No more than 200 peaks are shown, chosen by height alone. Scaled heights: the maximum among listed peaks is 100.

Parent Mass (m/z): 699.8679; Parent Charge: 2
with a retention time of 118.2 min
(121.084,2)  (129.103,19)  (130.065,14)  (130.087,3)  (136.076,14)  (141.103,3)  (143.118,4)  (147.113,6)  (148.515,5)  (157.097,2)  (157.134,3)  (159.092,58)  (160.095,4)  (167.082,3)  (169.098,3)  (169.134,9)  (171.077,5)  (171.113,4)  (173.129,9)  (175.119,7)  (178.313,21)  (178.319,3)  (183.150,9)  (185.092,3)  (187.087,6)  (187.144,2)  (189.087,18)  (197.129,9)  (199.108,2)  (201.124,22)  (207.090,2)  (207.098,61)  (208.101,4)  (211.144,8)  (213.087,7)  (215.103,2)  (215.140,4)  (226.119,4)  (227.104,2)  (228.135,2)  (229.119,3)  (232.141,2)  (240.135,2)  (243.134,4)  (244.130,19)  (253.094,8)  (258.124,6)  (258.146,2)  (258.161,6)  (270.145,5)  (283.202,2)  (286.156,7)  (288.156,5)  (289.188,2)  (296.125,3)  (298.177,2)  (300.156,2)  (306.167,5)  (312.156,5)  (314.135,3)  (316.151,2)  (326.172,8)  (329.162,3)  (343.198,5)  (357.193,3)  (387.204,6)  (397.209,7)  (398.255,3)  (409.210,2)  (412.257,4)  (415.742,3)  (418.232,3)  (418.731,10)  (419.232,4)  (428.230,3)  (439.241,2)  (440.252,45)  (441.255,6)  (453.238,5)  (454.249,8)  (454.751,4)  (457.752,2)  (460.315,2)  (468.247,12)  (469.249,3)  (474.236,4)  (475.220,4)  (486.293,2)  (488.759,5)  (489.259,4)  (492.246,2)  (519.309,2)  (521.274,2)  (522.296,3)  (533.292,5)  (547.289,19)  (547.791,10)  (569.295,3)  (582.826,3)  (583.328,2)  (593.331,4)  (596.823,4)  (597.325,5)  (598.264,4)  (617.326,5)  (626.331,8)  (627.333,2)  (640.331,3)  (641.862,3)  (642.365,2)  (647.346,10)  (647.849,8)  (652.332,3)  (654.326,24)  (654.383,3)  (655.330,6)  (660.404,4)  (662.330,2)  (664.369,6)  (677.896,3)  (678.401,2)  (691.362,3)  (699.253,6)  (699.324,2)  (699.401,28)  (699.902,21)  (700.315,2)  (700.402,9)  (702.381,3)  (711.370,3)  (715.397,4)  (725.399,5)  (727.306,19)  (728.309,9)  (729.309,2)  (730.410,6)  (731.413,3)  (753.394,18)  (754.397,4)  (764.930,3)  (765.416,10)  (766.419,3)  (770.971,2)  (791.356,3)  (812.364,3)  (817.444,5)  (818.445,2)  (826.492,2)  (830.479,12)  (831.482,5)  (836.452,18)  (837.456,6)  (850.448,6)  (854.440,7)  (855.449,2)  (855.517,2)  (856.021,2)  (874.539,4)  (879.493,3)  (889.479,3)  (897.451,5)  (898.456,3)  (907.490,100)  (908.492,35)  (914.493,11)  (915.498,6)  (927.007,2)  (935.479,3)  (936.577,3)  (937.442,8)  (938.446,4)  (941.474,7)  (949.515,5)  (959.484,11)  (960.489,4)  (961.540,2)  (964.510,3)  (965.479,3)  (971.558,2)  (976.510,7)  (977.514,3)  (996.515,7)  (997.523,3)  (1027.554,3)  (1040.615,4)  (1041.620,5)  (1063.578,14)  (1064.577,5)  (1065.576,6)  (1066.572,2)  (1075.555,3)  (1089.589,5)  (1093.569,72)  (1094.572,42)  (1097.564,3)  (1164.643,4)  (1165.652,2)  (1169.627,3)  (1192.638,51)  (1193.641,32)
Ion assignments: y2 +TS 207.098; y3 +V 306.167; y4 +W 492.246; y9 959.484; b2 +KD 244.130; b4 +PV 440.252; b6 +PD 652.332; b7 +L 765.416; b8 +A 836.452; b8++ 418.731; b9 +A 907.490; b9++ 454.249; b10 +W 1093.569; b10++ 547.289; b11 +V 1192.638; b11++ 596.823; b12++ +T 647.346; y2-H2O 189.087; y3-H2O 288.156; y4-H2O 474.236; y9-H2O 941.474; b2-H2O 226.119; b2-NH3 227.104; b9-H2O 889.479; b10-H2O 1075.555; a4 412.257; a9 879.493; a10 1065.576; a11 1164.643; PV-CO internal 169.134; VT-CO internal 173.129; DP-CO internal 185.092; PV internal 197.129; VT internal 201.124; DP internal 213.087; DL internal 229.119; AW internal 258.124; WV-CO internal 258.161; WV internal 286.156; DLA internal 300.156; DPV internal 312.156; PDL internal 326.172; AAW internal 329.162; AWV internal 357.193; WVT internal 387.204; PDLA internal 397.209; DPVP internal 409.210; AAWV internal 428.230; PDLAA internal 468.247; PVPDL internal 522.296; PVPDLA internal 593.331; PDLAAW internal 654.326; Imm-W 159.092; Imm-W iso1 160.095; y2 iso1 208.101; b8++ iso1 419.232; b4 iso1 441.255; b9++ iso1 454.751; PDLAA internal iso1 469.249; b10++ iso1 547.791; b11++ iso1 597.325; b12++ iso1 647.849; PDLAAW internal iso1 655.330; b7 iso1 766.419; b8 iso1 837.456; b9 iso1 908.492; y9 iso1 960.489; a10 iso1 1066.572; b10 iso1 1094.572; a11 iso1 1165.652; b11 iso1 1193.641
What it could be:
  KDPVPDLAAWVTS [99%]
Formula: C64H99N15O20 | Precursor error: +1.5 ppm | Cleavages seen: 9 of 12 | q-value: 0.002 | Source protein: Alpha-N-acetylglucosaminidase (NAGLU, P54802) | Species: Homo sapiens | Termini: one end was not made by the enzyme

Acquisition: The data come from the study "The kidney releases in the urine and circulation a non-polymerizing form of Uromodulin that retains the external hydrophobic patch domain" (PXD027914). Sample species: Homo sapiens. Conditions of this sample: method: Orbitrap Fusion Lumos, trypsin digest, EThcD. Enzymatic digestion was performed using trypsin. Ions fragmented via HCD.